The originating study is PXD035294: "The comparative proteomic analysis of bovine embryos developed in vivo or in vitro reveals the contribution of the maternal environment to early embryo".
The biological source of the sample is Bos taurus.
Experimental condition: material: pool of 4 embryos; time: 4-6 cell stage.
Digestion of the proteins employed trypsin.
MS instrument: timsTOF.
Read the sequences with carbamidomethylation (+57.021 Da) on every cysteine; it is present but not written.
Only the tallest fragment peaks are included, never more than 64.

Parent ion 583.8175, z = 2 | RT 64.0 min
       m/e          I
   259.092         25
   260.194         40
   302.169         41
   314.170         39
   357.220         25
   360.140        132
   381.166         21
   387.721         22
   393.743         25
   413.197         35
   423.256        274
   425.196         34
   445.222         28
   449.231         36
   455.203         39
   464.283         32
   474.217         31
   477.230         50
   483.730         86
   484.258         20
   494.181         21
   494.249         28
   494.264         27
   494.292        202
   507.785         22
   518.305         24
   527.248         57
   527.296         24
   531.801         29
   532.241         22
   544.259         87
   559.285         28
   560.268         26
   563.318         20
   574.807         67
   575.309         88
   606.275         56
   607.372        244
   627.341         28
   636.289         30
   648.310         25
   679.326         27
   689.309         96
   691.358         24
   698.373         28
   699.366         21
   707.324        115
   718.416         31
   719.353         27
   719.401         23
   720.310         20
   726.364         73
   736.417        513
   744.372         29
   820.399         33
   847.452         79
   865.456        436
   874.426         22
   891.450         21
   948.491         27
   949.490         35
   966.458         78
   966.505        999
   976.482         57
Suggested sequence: SLVMELRYR
ID confidence: probable, 85%
Lower-ranked matches: none in contention
Elemental formula: C51H87N15O14S
Error: -6.3 ppm
Bond coverage: 4 of 8
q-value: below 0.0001
Source protein: Dynein axonemal heavy chain 10 (DNAH10, A0A3Q1LNB4)
Position in protein: 1238-1246
Protein's organism: Bos taurus
Stretches of unproven order: S1-L2, V3-M4, R7-R9
Fragment annotation: 966.51 (y7+), 736.42 (y5+), 607.37 (y4+), 494.29 (y3+), 575.31 (precursor-NH3++), 574.81 (precursor-H2O++), 949.49 (y7-NH3+), 718.42 (y5-H2O+), 531.80 (y8-NH3++), 948.49 (y7-H2O+), 560.27 (b5+), 719.40 (y5-NH3+)